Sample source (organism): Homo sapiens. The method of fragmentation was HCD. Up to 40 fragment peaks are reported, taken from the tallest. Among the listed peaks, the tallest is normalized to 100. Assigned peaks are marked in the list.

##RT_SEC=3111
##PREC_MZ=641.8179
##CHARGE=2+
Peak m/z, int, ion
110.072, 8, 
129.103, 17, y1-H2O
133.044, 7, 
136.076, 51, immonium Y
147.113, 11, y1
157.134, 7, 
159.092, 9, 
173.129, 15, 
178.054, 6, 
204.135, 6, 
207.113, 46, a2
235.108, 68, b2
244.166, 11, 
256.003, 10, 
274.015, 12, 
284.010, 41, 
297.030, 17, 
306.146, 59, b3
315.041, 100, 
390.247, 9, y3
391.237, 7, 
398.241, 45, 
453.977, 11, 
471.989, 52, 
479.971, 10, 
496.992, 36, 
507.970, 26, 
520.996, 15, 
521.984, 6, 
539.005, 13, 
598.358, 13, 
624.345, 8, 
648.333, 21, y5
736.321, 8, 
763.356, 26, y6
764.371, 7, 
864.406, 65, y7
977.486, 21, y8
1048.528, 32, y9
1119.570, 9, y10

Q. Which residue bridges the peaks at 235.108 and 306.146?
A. That is a gap of 71.038, so it matches alanine (A) (residue mass 71.037).

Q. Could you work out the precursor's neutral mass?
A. Computed: 1281.621 Da. Method: (m/z − 1.00728) × 2.

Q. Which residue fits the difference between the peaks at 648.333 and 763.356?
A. Difference 115.023, in line with aspartate (D) (residue mass 115.027).

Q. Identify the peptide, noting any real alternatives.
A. YAALTDEESRK (99%)

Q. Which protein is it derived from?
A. Translocation protein SEC63 homolog (SEC63, Q9UGP8), residues 149 to 159.